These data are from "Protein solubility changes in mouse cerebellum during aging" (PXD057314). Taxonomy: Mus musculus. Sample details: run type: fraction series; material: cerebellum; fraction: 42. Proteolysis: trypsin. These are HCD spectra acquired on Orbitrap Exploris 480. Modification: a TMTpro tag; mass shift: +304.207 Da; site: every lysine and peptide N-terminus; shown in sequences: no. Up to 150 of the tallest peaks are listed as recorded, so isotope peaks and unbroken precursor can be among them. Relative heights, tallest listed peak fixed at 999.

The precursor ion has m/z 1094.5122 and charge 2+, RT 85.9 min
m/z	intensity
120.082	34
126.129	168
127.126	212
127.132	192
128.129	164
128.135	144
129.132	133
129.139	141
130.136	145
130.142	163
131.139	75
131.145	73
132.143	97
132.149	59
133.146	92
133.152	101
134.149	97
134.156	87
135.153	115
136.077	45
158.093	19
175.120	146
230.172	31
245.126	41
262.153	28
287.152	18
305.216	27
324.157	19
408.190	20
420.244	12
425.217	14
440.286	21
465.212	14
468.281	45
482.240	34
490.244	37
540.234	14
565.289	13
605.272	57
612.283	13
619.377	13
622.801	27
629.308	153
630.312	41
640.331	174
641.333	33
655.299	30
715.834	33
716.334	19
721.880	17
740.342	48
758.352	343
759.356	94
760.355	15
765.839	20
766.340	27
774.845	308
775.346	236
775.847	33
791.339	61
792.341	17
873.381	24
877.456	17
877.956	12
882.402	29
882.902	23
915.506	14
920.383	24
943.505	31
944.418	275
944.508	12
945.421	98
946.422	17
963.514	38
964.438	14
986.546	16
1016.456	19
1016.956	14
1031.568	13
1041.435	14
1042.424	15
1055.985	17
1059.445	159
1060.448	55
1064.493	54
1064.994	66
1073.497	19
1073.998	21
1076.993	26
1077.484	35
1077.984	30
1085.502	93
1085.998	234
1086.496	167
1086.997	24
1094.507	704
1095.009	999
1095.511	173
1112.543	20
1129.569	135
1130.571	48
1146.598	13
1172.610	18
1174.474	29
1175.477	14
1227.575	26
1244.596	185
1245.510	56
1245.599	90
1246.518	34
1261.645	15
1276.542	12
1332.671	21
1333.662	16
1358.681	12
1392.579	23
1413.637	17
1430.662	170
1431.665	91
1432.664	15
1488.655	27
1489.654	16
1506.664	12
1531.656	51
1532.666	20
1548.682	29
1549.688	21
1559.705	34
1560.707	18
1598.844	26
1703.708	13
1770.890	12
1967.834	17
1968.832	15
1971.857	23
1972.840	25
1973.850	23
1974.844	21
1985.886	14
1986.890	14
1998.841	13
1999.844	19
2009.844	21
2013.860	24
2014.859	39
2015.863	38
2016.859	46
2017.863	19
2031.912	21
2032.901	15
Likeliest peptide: YGDFRADDADEFGYSR
Confidence: 99%
Modifications: only the fixed ones; Calculated mass: 2186.9830 Da; Error: +12.3 ppm; Share of listed intensity explained: 86%; Cleavages seen: 13 of 15; Protein match: Staphylococcal nuclease domain-containing protein 1 (Snd1, Q78PY7); Protein positions: 895-910; Species: Mus musculus; Measured neutral mass: 2187.010 Da; Residues whose order the peaks leave open: G2-D3, F4-R5
Peaks accounted for: 175.120 y1, 262.153 y2, 425.217 y3, 482.240 y4, 629.308 y5, 758.352 y6, 873.381 y7, 944.418 y8, 1059.445 y9, 1174.474 y10, 1245.510 y11, 1548.682 y13, 774.845 y13^2+, 468.281 b1, 640.331 b3, 943.505 b5, 1129.569 b7, 1244.596 b8, 622.801 b8^2+, 1430.662 b10, 715.834 b10^2+, 1559.705 b11, 882.402 b13^2+, 158.093 y1-NH3, 245.126 y2-NH3, 408.190 y3-NH3, 465.212 y4-NH3, 612.283 y5-NH3, 740.342 y6-H2O, 1041.435 y9-H2O, 1042.424 y9-NH3, 1531.656 y13-NH3, 765.839 y13-H2O^2+, 1703.708 y15-NH3, 1112.543 b7-NH3, 1227.575 b8-NH3, 1413.637 b10-NH3, 440.286 a1, 915.506 a5, 1085.502 precursor-H2O^2+, 1085.998 precursor-NH3^2+, 1094.507 precursor^2+, 490.244 int(DFRA), 120.082 immonium F, 136.077 immonium Y, 305.216 intact tag, 126.129 tag reporter, 127.126 tag reporter, 127.132 tag reporter, 128.129 tag reporter, 128.135 tag reporter, 129.132 tag reporter, 129.139 tag reporter, 130.136 tag reporter, 130.142 tag reporter, 131.139 tag reporter, 131.145 tag reporter, 132.143 tag reporter, 132.149 tag reporter, 133.146 tag reporter, 133.152 tag reporter, 134.149 tag reporter, 134.156 tag reporter, 135.153 tag reporter, 630.312 y5 M+1, 641.333 b3 M+1, 716.334 b10^2+ M+1, 759.356 y6 M+1, 760.355 y6 M+2, 766.340 y13-H2O^2+ M+1, 775.346 y13^2+ M+1, 775.847 y13^2+ M+2, 882.902 b13^2+ M+1, 944.508 b5 M+1, 945.421 y8 M+1, 946.422 y8 M+2, 1060.448 y9 M+1, 1086.496 precursor-NH3^2+ M+1, 1086.997 precursor-NH3^2+ M+2, 1095.009 precursor^2+ M+1, 1095.511 precursor^2+ M+2, 1130.571 b7 M+1, 1175.477 y10 M+1, 1245.599 b8 M+1, 1246.518 y11 M+1, 1431.665 b10 M+1, 1432.664 b10 M+2, 1532.666 y13-NH3 M+1, 1549.688 y13 M+1, 1560.707 b11 M+1